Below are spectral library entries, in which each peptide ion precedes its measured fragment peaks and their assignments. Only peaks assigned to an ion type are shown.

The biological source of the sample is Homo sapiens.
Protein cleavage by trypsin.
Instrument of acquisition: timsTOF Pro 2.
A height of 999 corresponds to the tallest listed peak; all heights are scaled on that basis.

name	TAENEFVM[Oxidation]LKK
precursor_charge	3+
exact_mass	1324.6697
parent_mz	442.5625
  peak_mz      Int.       ion
  388.287       131        y3
  391.231       116     y6^2+
  416.177       141        b4
  471.331       196  y4-CH4SO
  512.774       283     y8^2+
  517.225       117        a5
  523.221       282 int(EFVM[Oxidation])
  535.330       189        y4
  545.213       140        b5
  577.296       212     y9^2+
  612.819       869    y10^2+
  634.395       999        y5
  717.465       259  y6-CH4SO
  781.478       412        y6
  910.509       294        y7
 1006.535       237    y8-H2O
$$$$
Certainty: confident, 99%